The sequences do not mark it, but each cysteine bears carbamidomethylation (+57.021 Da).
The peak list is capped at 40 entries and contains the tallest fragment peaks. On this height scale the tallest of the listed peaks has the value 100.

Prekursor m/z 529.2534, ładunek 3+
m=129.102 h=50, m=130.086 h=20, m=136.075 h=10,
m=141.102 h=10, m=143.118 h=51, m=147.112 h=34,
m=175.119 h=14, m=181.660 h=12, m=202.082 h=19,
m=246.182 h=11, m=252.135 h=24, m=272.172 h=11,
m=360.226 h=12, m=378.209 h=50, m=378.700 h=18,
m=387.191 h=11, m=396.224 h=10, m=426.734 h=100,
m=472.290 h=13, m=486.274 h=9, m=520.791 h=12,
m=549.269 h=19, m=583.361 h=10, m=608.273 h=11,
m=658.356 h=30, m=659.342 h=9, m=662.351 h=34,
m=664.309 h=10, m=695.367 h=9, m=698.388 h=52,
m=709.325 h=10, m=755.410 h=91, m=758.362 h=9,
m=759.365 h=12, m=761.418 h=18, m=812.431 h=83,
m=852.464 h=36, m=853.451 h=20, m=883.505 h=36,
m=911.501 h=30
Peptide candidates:
1) SNDTSQTPPGETVPR, 0.99
Mods: none | Molecular formula: C64H104N20O27 | Monoisotopic mass: 1584.7380 Da | Error: +0.2 ppm | Intensity explained: 39% | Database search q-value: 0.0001 | Precursor neutral mass: 1584.738 Da
Peak annotations: y1 at 175.119, b2 at 202.082, int. PPG at 252.135, y2 at 272.172, y7(2+) at 378.209, int. GETV at 387.191, y8(2+) at 426.734, y4 at 472.290, y6 at 658.356, y7 at 755.410, y8 at 852.464

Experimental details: Species of origin: Mus musculus. Experimental condition: material: keratinocytes; genotype: Cre-inducible TurboID-MAP3K1 transgenic. Cleaved with trypsin. Spectra from Orbitrap Eclipse, fragmentation method HCD.